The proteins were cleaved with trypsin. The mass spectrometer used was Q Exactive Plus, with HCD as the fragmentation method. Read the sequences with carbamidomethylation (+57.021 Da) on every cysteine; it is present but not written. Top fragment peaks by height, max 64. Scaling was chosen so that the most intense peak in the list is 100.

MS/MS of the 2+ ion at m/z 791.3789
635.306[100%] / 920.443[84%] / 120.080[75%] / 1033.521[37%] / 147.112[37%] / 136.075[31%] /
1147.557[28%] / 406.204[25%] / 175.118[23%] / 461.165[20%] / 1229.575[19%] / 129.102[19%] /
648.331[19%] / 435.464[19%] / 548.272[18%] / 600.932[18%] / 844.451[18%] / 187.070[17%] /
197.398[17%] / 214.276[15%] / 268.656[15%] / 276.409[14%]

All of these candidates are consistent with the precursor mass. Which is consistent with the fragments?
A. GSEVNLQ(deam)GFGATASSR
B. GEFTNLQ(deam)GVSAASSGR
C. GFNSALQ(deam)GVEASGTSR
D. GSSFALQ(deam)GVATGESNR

B - GEFTNLQ(deam)GVSAASSGR. Counting the matched b and y ions gives 2 for A, 8 for B, 1 for C and 1 for D.

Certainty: 95%
Fragment ions:
  120.08 imm F
  175.12 y1
  187.07 b2
  406.20 y4
  548.27 y6
  635.31 y7
  920.44 y10
  1033.52 y11
  1147.56 y12